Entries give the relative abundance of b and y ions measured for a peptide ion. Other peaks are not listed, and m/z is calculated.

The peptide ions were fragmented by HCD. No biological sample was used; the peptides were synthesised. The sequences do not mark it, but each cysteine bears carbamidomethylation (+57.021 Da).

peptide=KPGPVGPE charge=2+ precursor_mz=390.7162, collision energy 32
148.060 2 y1
226.155 26 b2
245.113 61 y2
268.663 2 b6++
283.176 18 b3
302.135 22 y3
380.229 12 b4
479.298 15 b5
536.319 100 b6
652.330 3 y7

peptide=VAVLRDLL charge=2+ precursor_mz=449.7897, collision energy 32
132.102 8 y1
171.113 34 b2
270.181 3 b3
327.700 2 b6++
516.314 15 y4
629.398 53 y5
654.393 10 b6
728.466 100 y6
767.477 5 b7
799.504 79 y7

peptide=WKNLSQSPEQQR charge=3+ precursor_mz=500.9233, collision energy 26
175.119 3 y1
303.178 3 y2
315.182 5 b2
329.169 65 y5++
372.685 13 y6++
379.203 4 b6++
422.719 7 b7++
431.236 13 y3
560.279 15 y4
629.341 5 b5
657.331 100 y5
657.842 8 y11++
744.363 34 y6
757.399 7 b6
844.431 8 b7
872.422 5 y7
959.454 1 y8

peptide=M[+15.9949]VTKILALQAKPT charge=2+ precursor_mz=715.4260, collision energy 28
217.118 100 y2
247.111 14 b2
345.213 14 y3
348.159 9 b3
387.233 2 b7++
416.250 7 y4
443.775 5 b8++
476.254 5 b4
507.804 18 b9++
541.850 1 y10++
543.323 9 b10++
544.309 7 y5
589.338 12 b5
592.374 6 y11++
607.370 7 b11++
641.908 1 y12++
655.897 13 b12++
657.393 5 y6
702.422 12 b6
728.430 8 y7
773.459 16 b7
841.514 12 y8
886.543 21 b8
954.598 7 y9
1014.602 18 b9
1082.693 4 y10
1085.639 35 b10
1183.741 6 y11
1213.734 21 b11

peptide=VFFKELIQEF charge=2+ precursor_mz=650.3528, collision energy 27
166.086 75 y1
247.144 63 b2
295.129 26 y2
394.213 7 b3
423.187 29 y3
439.263 4 b7++
453.750 3 y7++
503.292 16 b8++
522.307 6 b4
527.284 1 y8++
536.271 10 y4
567.813 10 b9++
651.350 19 b5
764.434 69 b6
877.518 100 b7
906.493 25 y7
1005.577 62 b8
1053.562 79 y8
1134.619 18 b9
1200.630 12 y9

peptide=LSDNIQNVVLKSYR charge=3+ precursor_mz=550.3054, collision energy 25
201.123 18 b2
316.150 3 b3
333.700 1 y5++
383.235 3 y6++
425.214 6 y3
430.193 5 b4
432.769 2 y7++
489.790 8 y8++
543.277 4 b5
553.309 5 y4
553.819 42 y9++
610.362 16 y10++
666.393 6 y5
667.383 23 y11++
724.896 82 y12++
765.462 7 y6
768.412 100 y13++
864.530 2 y7
978.573 3 y8
1106.632 3 y9

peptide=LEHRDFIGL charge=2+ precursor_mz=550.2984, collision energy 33
132.102 32 y1
189.123 54 y2
243.134 17 b2
302.207 4 y3
326.164 42 b5++
380.193 6 b3
399.698 92 b6++
429.235 46 y7++
456.240 18 b7++
484.751 25 b8++
493.756 10 y8++
536.294 6 b4
651.321 40 b5
720.404 22 y6
798.389 100 b6
857.463 66 y7
911.473 31 b7
968.495 27 b8
986.505 22 y8

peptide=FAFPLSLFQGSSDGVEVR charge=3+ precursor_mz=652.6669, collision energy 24
175.119 18 y1
219.113 43 b2
366.181 19 b3
403.230 18 y3
453.220 10 y9++
517.249 12 y10++
559.320 40 y5
590.783 19 y11++
674.347 33 y6
761.379 32 y7
776.434 24 b7
795.910 100 y15++
848.411 25 y8
869.444 22 y16++
905.432 72 y9
923.503 15 b8
1180.559 9 y11

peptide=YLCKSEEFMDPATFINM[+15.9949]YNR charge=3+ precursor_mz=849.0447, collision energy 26
175.119 9 y1
277.155 17 b2
289.162 9 y2
413.697 9 y6++
437.185 12 b3
452.225 16 y3
487.232 11 y7++
529.237 14 b8++
537.755 16 y8++
565.280 6 b4
599.261 16 y4
621.800 100 y10++
652.270 36 b10++
679.314 9 y11++
700.797 5 b11++
713.304 100 y5
736.315 13 b12++
786.839 14 b13++
826.388 76 y6
860.373 4 b14++
910.398 23 b7
916.915 5 b15++
973.456 68 y7
1054.974 4 y17++
1057.466 33 b8
1074.504 66 y8
1134.990 5 y18++
1145.541 20 y9
1188.506 21 b9
1191.532 4 y19++
1242.594 50 y10
1303.533 98 b10
1357.620 13 y11